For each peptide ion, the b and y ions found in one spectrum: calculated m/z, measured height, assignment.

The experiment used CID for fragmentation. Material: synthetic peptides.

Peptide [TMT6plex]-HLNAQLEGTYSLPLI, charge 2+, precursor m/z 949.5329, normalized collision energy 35
342.239 48 y3
455.323 12 y4
480.313 5 b2
518.293 18 b7++
542.355 30 y5
546.804 15 b8++
594.356 2 b3
597.327 30 b9++
665.393 15 b4
678.859 25 b10++
705.418 10 y6
722.375 40 b11++
778.917 40 b12++
793.452 18 b5
827.444 38 b13++
863.487 2 y8
883.986 55 b14++
906.536 25 b6
992.530 2 y9
1035.578 22 b7
1092.600 5 b8
1193.648 18 b9
1356.711 22 b10
1443.743 10 b11
1556.827 100 b12

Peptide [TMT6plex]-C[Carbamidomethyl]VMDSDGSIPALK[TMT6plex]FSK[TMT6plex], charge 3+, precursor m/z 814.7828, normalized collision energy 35
376.276 10 y1
390.201 13 b1
463.308 10 y2
484.321 6 y4++
489.269 16 b2
576.381 2 y6++
610.376 22 y3
620.310 13 b3
624.908 89 y7++
724.966 9 y9++
735.337 66 b4
753.476 100 y10++
822.369 4 b5
854.506 63 y12++
912.019 11 y13++
916.986 26 b13++
937.396 54 b6
967.634 17 y4
977.540 21 y14++
990.520 12 b14++
994.417 6 b7
1027.074 10 y15++
1034.036 7 b15++
1080.718 7 y5
1081.449 28 b8
1151.755 4 y6
1194.533 20 b9
1248.808 41 y7
1362.623 2 b11
1475.707 1 b12
1505.946 2 y10

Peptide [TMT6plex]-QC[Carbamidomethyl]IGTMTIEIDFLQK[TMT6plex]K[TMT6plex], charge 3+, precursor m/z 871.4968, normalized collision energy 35
358.229 9 b1
367.270 3 y2++
376.276 37 y1
431.300 6 y3++
487.842 13 y4++
518.259 16 b2
561.376 100 y5++
618.889 12 y6++
631.344 15 b3
675.431 36 y7++
688.365 10 b4
733.534 27 y2
739.953 15 y8++
789.413 32 b5
796.495 13 y9++
847.019 20 y10++
861.592 21 y3
912.539 30 y11++
920.453 15 b6
963.063 9 y12++
974.676 16 y4
991.573 34 y13++
1021.501 14 b7
1048.115 9 y14++
1119.107 33 b15++
1121.745 13 y5
1128.131 18 y15++
1134.585 10 b8
1236.772 18 y6
1263.627 19 b9
1349.856 8 y7
1376.712 4 b10
1478.898 7 y8
1491.739 28 b11
1591.982 2 y9
1638.807 2 b12
1693.030 1 y10
1751.891 1 b13
1824.071 1 y11
1879.949 2 b14

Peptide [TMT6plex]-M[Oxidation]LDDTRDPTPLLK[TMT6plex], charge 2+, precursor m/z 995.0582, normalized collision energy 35
376.276 25 y1
635.390 38 y9++
692.904 50 y10++
699.497 25 y4
720.344 38 b4
807.424 12 b12++
897.597 100 y6
977.492 75 b6
1092.519 75 b7
1269.773 75 y9
1384.800 25 y10

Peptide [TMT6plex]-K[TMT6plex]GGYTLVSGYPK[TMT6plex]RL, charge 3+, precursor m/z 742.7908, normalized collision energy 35
351.239 3 b3++
371.760 6 y4++
432.771 19 b4++
481.803 6 y6++
483.295 52 b5++
525.319 29 y7++
539.837 100 b6++
574.853 6 y8++
587.428 16 b1
589.371 61 b7++
631.395 10 y9++
632.887 32 b8++
644.450 6 b2
645.461 3 y3
661.398 29 b9++
681.919 6 y10++
701.471 6 b3
763.451 6 y11++
791.961 3 y12++
820.472 39 y13++
864.534 6 b4
905.577 6 y5
962.598 19 y6
965.582 10 b5
970.085 16 b12++
1049.630 45 y7
1078.666 10 b6
1148.699 16 y8
1177.734 6 b7
1261.783 3 y9
1484.851 6 b10
1639.937 3 y13

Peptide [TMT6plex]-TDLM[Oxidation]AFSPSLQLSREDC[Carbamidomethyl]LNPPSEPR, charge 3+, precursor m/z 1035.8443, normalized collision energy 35
331.218 2 b1
446.245 34 b2
488.246 2 y4
559.329 10 b3
585.299 3 y5
657.293 1 y11++
682.352 34 y6
706.364 5 b4
735.344 3 y12++
777.401 6 b5
778.860 4 y13++
796.395 8 y7
835.402 5 y14++
896.977 8 b14++
899.431 5 y15++
909.479 6 y8
924.470 12 b6
955.973 3 y16++
961.498 8 b15++
999.489 43 y17++
1011.502 12 b7
1019.012 41 b16++
1048.016 16 y18++
1069.510 68 y9
1091.531 16 y19++
1099.027 3 b17++
1108.555 3 b8
1155.569 8 b18++
1165.066 14 y20++
1184.536 9 y10
1195.587 3 b9
1200.584 15 y21++
1212.590 56 b19++
1261.117 7 b20++
1274.102 11 y22++
1308.671 3 b10
1309.643 2 b21++
1313.579 7 y11
1330.644 58 y23++
1353.159 5 b22++
1388.157 6 y24++
1417.681 100 b23++
1436.729 4 b11
1466.207 11 b24++
1469.680 1 y12
1549.813 2 b12
1636.845 1 b13
1669.796 1 y14
1910.939 3 y16

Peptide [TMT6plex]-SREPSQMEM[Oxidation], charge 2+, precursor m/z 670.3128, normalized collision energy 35
317.202 3 b1
426.136 3 y3
457.748 12 b6++
473.303 6 b2
523.269 16 b7++
554.195 6 y4
587.790 100 b8++
602.346 22 b3
641.227 6 y5
738.280 12 y6
914.489 6 b6
1045.530 6 b7
1174.572 9 b8

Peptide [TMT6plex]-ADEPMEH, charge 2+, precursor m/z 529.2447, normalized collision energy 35
156.077 18 y1
285.119 8 y2
301.207 2 b1
416.160 43 y3
513.213 23 y4
545.277 39 b3
642.255 12 y5
773.370 39 b5
902.413 100 b6

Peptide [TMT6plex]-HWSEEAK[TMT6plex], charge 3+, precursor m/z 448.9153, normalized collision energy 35
224.160 2 y2++
277.158 12 b2++
288.681 1 y3++
320.674 28 b3++
353.203 2 y4++
367.229 24 b1
376.276 100 y1
385.195 49 b4++
396.719 2 y5++
485.235 32 b6++
489.758 6 y6++
553.308 18 b2
576.355 39 y3
640.340 18 b3
705.398 15 y4
769.383 8 b4
792.430 3 y5

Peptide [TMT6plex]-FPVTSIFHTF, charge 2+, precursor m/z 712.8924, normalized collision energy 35
267.134 2 y2
376.192 1 y6++
377.239 14 b1
404.193 8 y3
474.291 1 b2
476.250 3 y8++
524.777 1 y9++
551.261 5 y4
573.360 16 b3
579.829 64 b8++
630.353 100 b9++
664.345 2 y5
674.407 4 b4
751.377 1 y6
761.440 10 b5
852.425 2 y7
874.524 32 b6
1021.592 70 b7
1048.546 9 y9
1158.651 4 b8

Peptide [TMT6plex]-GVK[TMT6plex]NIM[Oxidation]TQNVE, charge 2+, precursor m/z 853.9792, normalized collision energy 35
485.826 4 b5++
559.344 4 b6++
609.868 4 b7++
673.897 20 b8++
730.918 64 b9++
743.518 4 b3
780.453 100 b10++
970.645 8 b5
1117.680 4 b6

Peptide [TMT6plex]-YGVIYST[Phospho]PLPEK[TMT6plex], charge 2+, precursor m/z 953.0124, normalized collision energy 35
376.276 12 y1
393.234 3 b1
450.255 4 b2
505.318 1 y2
549.323 13 b3
602.371 44 y3
662.407 19 b4
715.455 2 y4
812.508 100 y5
825.471 19 b5
912.503 42 b6
993.522 2 y6
1080.554 3 y7
1243.617 6 y8
1303.654 16 b9
1356.701 3 y9
1512.791 1 y11
1529.749 5 b11

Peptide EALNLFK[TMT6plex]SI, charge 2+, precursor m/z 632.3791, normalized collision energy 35
201.087 2 b2
219.134 4 y2
314.171 3 b3
418.776 1 y5++
428.214 7 b4
475.797 8 y6++
523.316 59 b7++
532.339 20 y7++
541.298 24 b5
566.832 100 b8++
567.858 8 y8++
576.392 68 y3
688.366 12 b6
723.460 65 y4
836.544 15 y5
950.587 14 y6
1045.624 4 b7
1063.671 1 y7
1132.656 1 b8

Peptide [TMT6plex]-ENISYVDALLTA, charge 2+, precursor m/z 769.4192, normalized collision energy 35
304.187 14 y3
586.340 14 b3
603.335 14 y6
702.403 43 y7
836.435 14 b5
935.504 43 b6
1050.531 14 b7
1121.568 57 b8
1234.652 100 b9